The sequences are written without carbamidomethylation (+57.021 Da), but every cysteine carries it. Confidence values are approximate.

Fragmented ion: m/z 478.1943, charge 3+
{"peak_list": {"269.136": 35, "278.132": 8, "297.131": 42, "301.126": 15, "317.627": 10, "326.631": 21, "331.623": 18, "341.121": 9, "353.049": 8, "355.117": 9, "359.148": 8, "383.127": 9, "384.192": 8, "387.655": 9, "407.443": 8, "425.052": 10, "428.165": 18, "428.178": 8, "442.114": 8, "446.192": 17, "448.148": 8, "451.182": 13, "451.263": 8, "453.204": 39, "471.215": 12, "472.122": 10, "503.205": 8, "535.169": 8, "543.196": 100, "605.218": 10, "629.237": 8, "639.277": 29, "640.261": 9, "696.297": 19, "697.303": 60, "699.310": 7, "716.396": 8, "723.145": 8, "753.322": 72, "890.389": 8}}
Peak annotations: 543.196 b4 | 753.322 y6 | 297.131 b2-H2O | 453.204 y3 | 639.277 y4 | 696.297 y5 | 331.623 b5-H2O^2 | 446.192 b3 | 301.126 internal-GGW | 890.389 y7 | 428.178 b3-H2O
Top hit: QWMD(-h2o)HGGWYDR (confidence 55%)
Precursor neutral mass: 1431.561 Da

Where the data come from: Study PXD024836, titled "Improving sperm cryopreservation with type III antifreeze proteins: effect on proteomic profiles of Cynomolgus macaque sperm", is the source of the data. Conditions of this sample: organism: Macaca fascicularis; material: sperm. Proteolytic enzyme: trypsin. Note that the instrument was timsTOF Pro.